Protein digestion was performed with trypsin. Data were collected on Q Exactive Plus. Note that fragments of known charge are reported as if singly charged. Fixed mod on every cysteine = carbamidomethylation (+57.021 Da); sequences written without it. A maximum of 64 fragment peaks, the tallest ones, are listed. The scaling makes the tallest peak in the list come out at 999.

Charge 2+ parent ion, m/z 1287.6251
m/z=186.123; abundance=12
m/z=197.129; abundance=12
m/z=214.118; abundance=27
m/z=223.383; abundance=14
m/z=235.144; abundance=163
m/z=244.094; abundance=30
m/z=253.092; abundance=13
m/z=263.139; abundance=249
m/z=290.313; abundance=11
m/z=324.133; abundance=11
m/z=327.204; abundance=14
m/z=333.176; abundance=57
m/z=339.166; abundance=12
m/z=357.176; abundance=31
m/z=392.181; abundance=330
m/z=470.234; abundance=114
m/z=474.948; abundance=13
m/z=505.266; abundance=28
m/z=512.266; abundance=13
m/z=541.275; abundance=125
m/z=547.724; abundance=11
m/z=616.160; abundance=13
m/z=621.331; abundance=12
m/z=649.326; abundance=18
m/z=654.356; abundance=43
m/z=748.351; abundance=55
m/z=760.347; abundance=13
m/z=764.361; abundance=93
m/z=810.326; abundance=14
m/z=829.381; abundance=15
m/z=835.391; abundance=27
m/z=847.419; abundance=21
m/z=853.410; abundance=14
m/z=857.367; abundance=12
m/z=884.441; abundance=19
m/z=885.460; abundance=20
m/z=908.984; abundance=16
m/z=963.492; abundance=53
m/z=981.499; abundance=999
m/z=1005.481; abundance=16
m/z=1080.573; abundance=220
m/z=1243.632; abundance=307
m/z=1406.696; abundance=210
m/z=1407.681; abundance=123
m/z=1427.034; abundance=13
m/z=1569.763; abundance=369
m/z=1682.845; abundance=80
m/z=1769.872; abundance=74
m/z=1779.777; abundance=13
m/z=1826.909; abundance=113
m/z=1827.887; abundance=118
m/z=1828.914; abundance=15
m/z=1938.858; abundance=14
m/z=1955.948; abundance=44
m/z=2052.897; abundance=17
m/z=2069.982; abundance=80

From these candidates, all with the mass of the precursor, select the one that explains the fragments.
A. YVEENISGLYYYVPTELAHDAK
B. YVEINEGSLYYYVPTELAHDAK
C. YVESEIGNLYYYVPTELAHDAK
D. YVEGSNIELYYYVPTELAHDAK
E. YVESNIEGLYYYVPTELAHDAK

Chosen: B (YVEINEGSLYYYVPTELAHDAK). b and y ions that find a matching peak: 17 for A, 20 for B, 14 for C, 14 for D and 15 for E.

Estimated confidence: confident
Ion assignments: y3 333.176 | y4 470.234 | y5 541.275 | y6 654.356 | y8 884.441 | y9 981.499 | y10 1080.573 | y11 1243.632 | y12 1406.696 | y13 1569.763 | y14 1682.845 | y15 1769.872 | y16 1826.909 | y17 1955.948 | y18 2069.982 | b2 263.139 | b3 392.181 | b4 505.266 | b6 748.351 | b9 1005.481 | y9-H2O 963.492 | a2 235.144 | internal-VP 197.129 | internal-NE 244.094 | internal-HD 253.092 | internal-AHD 324.133 | internal-EIN-H2O 339.166 | internal-EIN 357.176 | internal-PTELAH 649.326